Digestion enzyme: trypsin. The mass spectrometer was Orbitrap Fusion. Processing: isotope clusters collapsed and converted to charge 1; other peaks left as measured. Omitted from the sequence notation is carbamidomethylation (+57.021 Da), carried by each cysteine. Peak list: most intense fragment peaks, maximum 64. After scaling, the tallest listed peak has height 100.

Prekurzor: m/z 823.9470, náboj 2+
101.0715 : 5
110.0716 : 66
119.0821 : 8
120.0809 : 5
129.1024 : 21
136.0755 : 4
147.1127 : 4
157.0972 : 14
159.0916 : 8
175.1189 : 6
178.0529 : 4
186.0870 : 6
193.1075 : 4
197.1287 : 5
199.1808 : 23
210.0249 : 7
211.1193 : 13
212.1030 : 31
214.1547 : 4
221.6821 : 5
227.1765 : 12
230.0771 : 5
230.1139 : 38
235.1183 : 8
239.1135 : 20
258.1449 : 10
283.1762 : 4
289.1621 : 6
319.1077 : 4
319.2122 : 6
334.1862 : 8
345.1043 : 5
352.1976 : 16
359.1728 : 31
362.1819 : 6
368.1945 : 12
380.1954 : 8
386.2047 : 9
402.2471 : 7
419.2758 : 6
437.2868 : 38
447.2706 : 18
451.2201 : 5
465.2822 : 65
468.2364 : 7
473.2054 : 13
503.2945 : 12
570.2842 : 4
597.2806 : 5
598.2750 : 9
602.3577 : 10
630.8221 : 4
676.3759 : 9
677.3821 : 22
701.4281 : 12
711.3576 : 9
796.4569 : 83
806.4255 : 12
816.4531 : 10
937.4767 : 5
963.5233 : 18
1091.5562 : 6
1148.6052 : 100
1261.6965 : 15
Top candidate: GVTQIGQFDVVTLNR
How sure: 0.99
Competing matches: none
Modified residues: none | Elemental formula: C72H119N21O23 | Theoretical neutral mass: 1645.8788 Da | Error: +0.4 ppm | Explained intensity: 29% | Bonds covered: 12 of 14
Explained peaks: Imm-Q 101.0715; Imm-F 120.0809; a2 129.1024; b2 157.0972; y1 175.1189; b3 258.1449; y2 289.1621; b4-H2O 368.1945; b4 386.2047; y3 402.2471; y4 503.2945; y5 602.3577; y6 701.4281; y7 816.4531; y8 963.5233; y10 1148.6052; y11 1261.6965